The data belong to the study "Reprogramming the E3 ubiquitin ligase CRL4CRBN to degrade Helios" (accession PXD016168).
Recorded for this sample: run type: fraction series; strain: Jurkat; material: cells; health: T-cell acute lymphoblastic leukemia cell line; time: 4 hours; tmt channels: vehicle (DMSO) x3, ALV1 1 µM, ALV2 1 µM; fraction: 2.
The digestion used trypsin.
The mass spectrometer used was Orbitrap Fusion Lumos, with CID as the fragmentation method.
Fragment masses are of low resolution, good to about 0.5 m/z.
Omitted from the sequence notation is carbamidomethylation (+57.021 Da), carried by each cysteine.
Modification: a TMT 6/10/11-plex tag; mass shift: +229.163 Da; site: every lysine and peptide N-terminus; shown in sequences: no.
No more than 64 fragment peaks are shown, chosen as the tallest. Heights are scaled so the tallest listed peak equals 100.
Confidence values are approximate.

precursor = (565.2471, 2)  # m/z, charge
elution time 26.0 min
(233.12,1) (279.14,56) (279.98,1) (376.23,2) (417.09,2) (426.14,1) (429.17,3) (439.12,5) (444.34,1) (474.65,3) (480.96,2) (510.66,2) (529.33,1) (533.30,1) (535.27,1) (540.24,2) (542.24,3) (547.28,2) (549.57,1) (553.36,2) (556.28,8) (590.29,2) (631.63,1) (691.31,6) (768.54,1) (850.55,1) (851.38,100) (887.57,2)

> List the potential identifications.
EACTCPY, highly likely

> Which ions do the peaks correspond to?
  279.14 y2
  439.12 y3
  556.28 precursor-H2O++
  590.29 b3
  691.31 b4
  851.38 b5

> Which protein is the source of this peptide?
Transcription factor Sp1 (SP1, P08047), residues 602 to 608.

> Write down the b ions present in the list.
b3, b4 and b5.

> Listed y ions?
y2 and y3.

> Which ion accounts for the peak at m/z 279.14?
The signal at m/z 279.14 is annotated y2: the last 2 residues (PY), charge 1+.